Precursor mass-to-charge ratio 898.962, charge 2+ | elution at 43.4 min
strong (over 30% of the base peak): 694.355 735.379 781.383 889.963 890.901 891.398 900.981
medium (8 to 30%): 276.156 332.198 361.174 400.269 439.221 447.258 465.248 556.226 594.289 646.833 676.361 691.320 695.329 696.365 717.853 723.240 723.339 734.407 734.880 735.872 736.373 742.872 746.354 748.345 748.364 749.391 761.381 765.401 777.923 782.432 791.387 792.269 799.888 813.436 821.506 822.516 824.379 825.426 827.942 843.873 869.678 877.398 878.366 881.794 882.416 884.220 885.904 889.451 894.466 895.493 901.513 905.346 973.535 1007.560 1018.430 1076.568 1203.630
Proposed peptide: VVEHEETPSILGMVEK - secure
Precursor neutral mass: 1795.909 Da
Residues whose order the peaks leave open: P8-I10, L11-V14, E15-K16
Identified fragments:
- 889.963: prec-H2O++
- 735.379: y13++
- 799.888: y14++
- 761.381: b14++
- 676.361: y6
- 824.379: b7
- 276.156: y2
- 594.289: b5
- 723.339: b6
- 791.387: y14-NH3++
- 465.248: b4
- 973.535: y9
- 1203.630: y11

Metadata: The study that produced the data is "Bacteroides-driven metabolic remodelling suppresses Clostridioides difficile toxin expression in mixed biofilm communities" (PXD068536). The sample material stems from Phocaeicola dorei CL02T00C15. The sample: strain: CL02T00C15; medium: SAB+ broth. Protein digestion was performed with trypsin. What were the spectra measured on? timsTOF Pro.